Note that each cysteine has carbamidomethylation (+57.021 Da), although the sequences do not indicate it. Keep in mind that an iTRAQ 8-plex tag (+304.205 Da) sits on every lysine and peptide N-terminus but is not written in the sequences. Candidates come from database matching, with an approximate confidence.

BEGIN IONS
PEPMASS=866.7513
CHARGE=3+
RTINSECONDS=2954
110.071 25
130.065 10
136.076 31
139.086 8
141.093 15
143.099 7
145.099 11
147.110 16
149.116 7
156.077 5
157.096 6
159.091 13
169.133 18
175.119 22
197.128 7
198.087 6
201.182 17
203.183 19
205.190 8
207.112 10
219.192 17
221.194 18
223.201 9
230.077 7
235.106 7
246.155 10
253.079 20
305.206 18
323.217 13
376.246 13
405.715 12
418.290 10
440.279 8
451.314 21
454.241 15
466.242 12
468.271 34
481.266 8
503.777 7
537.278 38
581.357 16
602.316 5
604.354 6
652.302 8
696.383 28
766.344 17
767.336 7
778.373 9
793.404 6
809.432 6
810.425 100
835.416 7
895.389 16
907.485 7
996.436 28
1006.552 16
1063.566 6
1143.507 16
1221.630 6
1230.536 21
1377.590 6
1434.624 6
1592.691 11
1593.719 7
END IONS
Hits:
1. YIDNPVGTGFSFTENDAGYAR - 99%
Modifications: only the fixed ones | Elemental formula: C109[13C]7H168N29[15N]O38 | Precursor mass error: -0.8 ppm | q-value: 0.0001 | Protein: Carboxypeptidase (C7M84_023805, A0A3R7QLR9) | Residues: 151-171 | Protein's organism: Penaeus vannamei | Termini: one end was not made by the enzyme
Annotated peaks: 136.076 -> immonium Y, 157.096 -> VG internal, 169.133 -> PV-CO internal, 175.119 -> y1, 197.128 -> PV internal, 207.112 -> FS-CO internal, 230.077 -> DN internal, 235.106 -> FS internal, 246.155 -> y2, 440.279 -> a1, 466.242 -> y4, 468.271 -> b1, 537.278 -> y5, 581.357 -> b2, 652.302 -> y6, 696.383 -> b3, 766.344 -> y7, 793.404 -> b4-NH3, 810.425 -> b4, 895.389 -> y8, 907.485 -> b5, 996.436 -> y9, 1006.552 -> b6, 1063.566 -> b7, 1143.507 -> y10, 1221.630 -> b9, 1230.536 -> y11, 1377.590 -> y12, 1434.624 -> y13, 1592.691 -> y15

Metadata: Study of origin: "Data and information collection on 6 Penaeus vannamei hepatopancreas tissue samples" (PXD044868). organism=Penaeus vannamei. Recorded for this sample: material: hepatopancreas; treatment: white spot syndrome virus infection; time: 12 h post infection. Proteolysis: trypsin. The instrument used was Q Exactive HF.